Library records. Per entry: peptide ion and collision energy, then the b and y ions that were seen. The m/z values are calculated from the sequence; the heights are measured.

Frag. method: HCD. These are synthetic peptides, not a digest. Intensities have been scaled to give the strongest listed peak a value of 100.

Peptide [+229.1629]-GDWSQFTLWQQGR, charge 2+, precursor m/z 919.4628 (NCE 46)
175.12 25 <y1+> / 232.14 10 <y2+> / 287.19 15 <b1+> / 360.20 7 <y3+>
402.22 100 <b2+> / 488.26 7 <y4+> / 588.30 24 <b3+> / 674.34 13 <y5+>
675.33 31 <b4+> / 787.42 6 <y6+> / 803.39 43 <b5+> / 888.47 4 <y7+>
950.46 14 <b6+> / 1035.54 2 <y8+> / 1051.50 7 <b7+> / 1163.60 1 <y9+>
1164.59 1 <b8+> / 1250.63 2 <y10+> / 1436.71 3 <y11+>

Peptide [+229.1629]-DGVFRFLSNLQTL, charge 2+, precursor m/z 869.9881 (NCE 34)
132.10 8 <y1+> / 233.15 14 <y2+> / 345.20 37 <b1+> / 361.21 4 <y3+>
402.22 4 <b2+> / 476.27 4 <b6++> / 501.29 13 <b3+> / 532.81 5 <b7++>
576.32 4 <b8++> / 588.34 2 <y5+> / 619.85 4 <y10++> / 633.35 44 <b9++>
648.36 5 <b4+> / 689.89 30 <b10++> / 753.92 100 <b11++> / 804.44 35 <b12++>
935.52 3 <y8+> / 1064.61 4 <b7+> / 1091.62 3 <y9+> / 1238.69 5 <y10+>
1265.68 7 <b9+> / 1378.77 8 <b10+> / 1394.78 17 <y12+> / 1506.83 5 <b11+>

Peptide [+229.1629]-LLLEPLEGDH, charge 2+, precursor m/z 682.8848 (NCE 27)
156.08 75 <y1+> / 328.13 50 <y3+> / 457.17 25 <y4+> / 667.30 50 <y6+>
698.46 100 <b4+> / 908.60 25 <b6+> / 1037.64 25 <b7+> / 1209.69 75 <b9+>

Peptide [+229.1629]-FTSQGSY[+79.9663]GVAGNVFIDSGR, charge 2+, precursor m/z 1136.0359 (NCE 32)
175.12 18 <y1+> / 232.14 11 <y2+> / 319.17 100 <y3+> / 377.24 30 <b1+>
434.20 21 <y4+> / 478.29 22 <b2+> / 547.28 14 <y5+> / 565.32 16 <b3+>
693.38 26 <b4+> / 694.35 19 <y6+> / 750.40 8 <b5+> / 789.85 6 <y15++>
793.42 6 <y7+> / 837.43 9 <b6+> / 907.46 6 <y8+> / 964.48 15 <y9+>
1035.52 23 <y10+> / 1080.46 6 <b7+> / 1134.59 6 <y11+> / 1137.48 8 <b8+>
1191.61 12 <y12+> / 1236.55 13 <b9+> / 1307.59 10 <b10+> / 1434.64 3 <y13+>
1478.65 6 <b12+> / 1521.67 4 <y14+> / 1577.72 9 <b13+> / 1578.69 15 <y15+>
1724.79 4 <b14+> / 1793.79 5 <y17+> / 1837.87 6 <b15+> / 1894.83 5 <y18+>
1952.90 12 <b16+>

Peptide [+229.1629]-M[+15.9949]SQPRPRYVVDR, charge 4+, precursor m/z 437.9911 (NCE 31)
175.12 100 <y1+> / 290.15 17 <y2+> / 389.21 67 <y3+> / 429.24 67 <y10+++>
452.75 67 <y7++> / 458.25 67 <y11+++> / 488.28 17 <y4+> / 525.62 17 <b11+++>
651.35 33 <y5+>

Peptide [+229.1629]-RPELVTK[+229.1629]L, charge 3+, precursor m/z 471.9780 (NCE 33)
132.10 11 <y1+> / 193.64 8 <b1++> / 306.69 45 <b3++> / 363.23 19 <b4++>
386.27 13 <b1+> / 412.76 35 <b5++> / 463.29 13 <b6++> / 489.36 43 <y2+>
590.41 100 <y3+> / 689.48 34 <y4+> / 802.56 16 <y5+> / 824.52 6 <b5+>
1028.66 4 <y7+>

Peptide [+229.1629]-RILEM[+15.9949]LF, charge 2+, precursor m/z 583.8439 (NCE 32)
166.09 36 <y1+> / 279.17 23 <y2+> / 371.24 68 <b4++> / 386.27 8 <b1+>
426.21 2 <y3+> / 444.76 100 <b5++> / 499.36 4 <b2+> / 501.30 48 <b6++>
612.44 10 <b3+> / 741.48 30 <b4+> / 888.52 23 <b5+> / 1001.60 8 <b6+>

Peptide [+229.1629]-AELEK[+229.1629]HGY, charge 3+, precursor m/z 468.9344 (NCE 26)
239.10 10 <y2+> / 376.16 10 <y3+> / 515.32 100 <b5++> / 583.85 30 <b6++>

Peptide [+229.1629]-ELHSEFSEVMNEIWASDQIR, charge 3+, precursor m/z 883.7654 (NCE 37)
175.12 17 <y1+> / 288.20 4 <y2+> / 305.18 19 <b3++> / 348.70 22 <b4++>
359.21 12 <b1+> / 413.22 68 <b5++> / 416.26 37 <y3+> / 472.30 19 <b2+>
486.75 47 <b6++> / 530.27 33 <b7++> / 531.29 9 <y4+> / 594.79 100 <b8++>
609.36 29 <b3+> / 618.32 23 <y5+> / 644.32 43 <b9++> / 689.36 38 <y6+>
696.39 10 <b4+> / 709.84 7 <b10++> / 766.87 7 <b11++> / 825.43 20 <b5+>
831.39 13 <b12++> / 875.44 72 <y7+> / 972.50 9 <b6+> / 988.52 26 <y8+>
1059.53 4 <b7+> / 1117.56 10 <y9+> / 1188.57 13 <b8+> / 1231.61 16 <y10+>
1287.64 7 <b9+> / 1362.65 12 <y11+> / 1418.68 2 <b10+> / 1461.72 2 <y12+>

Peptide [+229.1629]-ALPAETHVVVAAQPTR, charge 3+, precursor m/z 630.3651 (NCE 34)
175.12 7 <y1+> / 301.21 5 <b1+> / 373.22 9 <y3+> / 414.29 21 <b2+>
475.27 100 <b7++> / 501.28 4 <y4+> / 524.80 53 <b8++> / 539.31 7 <y10++>
572.32 15 <y5+> / 574.34 27 <b9++> / 582.38 8 <b4+> / 589.84 3 <y11++>
623.87 10 <b10++> / 643.35 28 <y6+> / 659.39 5 <b11++> / 694.91 2 <b12++>
711.42 25 <b5+> / 738.40 2 <y14++> / 742.42 41 <y7+> / 758.94 1 <b13++>
812.47 48 <b6+> / 841.49 70 <y8+> / 940.56 26 <y9+> / 949.53 2 <b7+>
1077.62 3 <y10+>